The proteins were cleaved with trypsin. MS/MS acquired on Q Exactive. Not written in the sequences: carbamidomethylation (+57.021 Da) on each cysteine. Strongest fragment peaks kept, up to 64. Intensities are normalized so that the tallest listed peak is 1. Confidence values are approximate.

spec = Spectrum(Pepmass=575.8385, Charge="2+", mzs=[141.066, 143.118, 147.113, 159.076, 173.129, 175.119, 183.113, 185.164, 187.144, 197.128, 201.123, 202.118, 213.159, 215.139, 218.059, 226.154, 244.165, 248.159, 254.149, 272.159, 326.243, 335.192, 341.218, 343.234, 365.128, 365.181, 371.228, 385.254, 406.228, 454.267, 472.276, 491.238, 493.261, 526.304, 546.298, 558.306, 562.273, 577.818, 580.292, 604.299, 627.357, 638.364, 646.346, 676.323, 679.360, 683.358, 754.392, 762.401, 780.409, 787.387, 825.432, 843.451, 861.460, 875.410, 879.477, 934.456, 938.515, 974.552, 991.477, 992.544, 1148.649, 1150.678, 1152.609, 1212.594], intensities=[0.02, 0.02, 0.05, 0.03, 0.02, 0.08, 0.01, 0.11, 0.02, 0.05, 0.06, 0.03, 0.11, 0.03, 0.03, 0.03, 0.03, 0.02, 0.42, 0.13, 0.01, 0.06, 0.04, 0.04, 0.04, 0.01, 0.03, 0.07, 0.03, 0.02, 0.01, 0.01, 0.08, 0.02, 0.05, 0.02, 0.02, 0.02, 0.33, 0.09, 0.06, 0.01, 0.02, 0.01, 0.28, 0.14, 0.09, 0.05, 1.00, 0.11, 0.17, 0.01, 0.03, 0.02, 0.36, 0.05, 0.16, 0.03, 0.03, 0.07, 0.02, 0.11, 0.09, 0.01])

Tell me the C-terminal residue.
Arginine, R.

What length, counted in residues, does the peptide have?
Residue count: 11.

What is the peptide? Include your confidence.
VLIAAHGNSLR (99%)

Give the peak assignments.
  175.119 y1
  185.164 a2
  213.159 b2
  326.243 b3
  526.304 y10^2+
  546.298 y5
  683.358 y6
  754.392 y7
  825.432 y8
  938.515 y9

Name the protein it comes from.
Phosphoglycerate mutase 2 (PGAM2, P15259), residues 181 to 191; the same sequence is also encoded elsewhere (other genes: 1).

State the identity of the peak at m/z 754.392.
Peak at m/z 754.392, assigned y7: the last 7 residues (AHGNSLR), charge 1+.

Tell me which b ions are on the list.
b2 and b3.

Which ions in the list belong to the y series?
y1, y5, y6, y7, y8, y9 and y10.